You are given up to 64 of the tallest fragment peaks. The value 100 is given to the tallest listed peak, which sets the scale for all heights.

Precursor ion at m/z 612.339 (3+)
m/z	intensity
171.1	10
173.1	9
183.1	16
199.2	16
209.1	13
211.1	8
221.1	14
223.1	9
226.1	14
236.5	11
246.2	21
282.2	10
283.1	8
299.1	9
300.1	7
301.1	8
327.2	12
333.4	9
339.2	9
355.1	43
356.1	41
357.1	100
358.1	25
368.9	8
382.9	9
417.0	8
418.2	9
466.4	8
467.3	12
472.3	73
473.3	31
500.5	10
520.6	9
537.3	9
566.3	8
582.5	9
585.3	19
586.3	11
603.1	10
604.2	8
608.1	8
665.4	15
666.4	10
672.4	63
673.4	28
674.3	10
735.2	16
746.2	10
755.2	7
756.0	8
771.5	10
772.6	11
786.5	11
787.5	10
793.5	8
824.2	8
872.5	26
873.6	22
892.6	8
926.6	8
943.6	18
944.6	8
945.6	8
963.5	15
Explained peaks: y2 = 246.2, y4 = 472.3, y5 = 585.3, y6 = 672.4, y7 = 771.5, y8 = 872.5, y9 = 943.6, y14 2+ = 755.2, b3 = 226.1, b4 = 327.2, b6 = 537.3, b7 = 665.4, b8 = 793.5, b9 = 892.6, b10 = 963.5, b12 2+ = 582.5, y9-NH3 = 926.6, b10-H2O = 945.6, b16-H2O 2+ = 786.5, y4 iso1 = 473.3, y6 iso1 = 673.4, y9 iso1 = 944.6
Leading candidate: GAPTPIQQVATVSIPEAR
Probability correct: 0.99
Mods: none | Elemental formula: C80H135N23O26 | Intensity explained: 41% | Cleavages seen: 12 of 17 | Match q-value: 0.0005 | From protein: Ribosome-recycling factor (frr, B8I6D5) | Taxon: Ruminiclostridium cellulolyticum | Precursor neutral mass: 1833.995 Da

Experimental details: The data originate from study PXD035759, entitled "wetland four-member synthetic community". The sample: organism: Ruminiclostridium cellulolyticum + Desulfovibrio vulgaris + Methanospirillum hungatei + Methanosaeta concilii; strain: H10 + Hildenborough + JF-1 + GP6; material: cells (quad-culture cell pellet); medium: modified VM medium with 10 g/L cellulose. Peptides were produced with trypsin as the protease. Fragment spectra were generated by HCD and measured on LTQ Orbitrap Elite. MS2 resolution: low (0.5 m/z tolerance).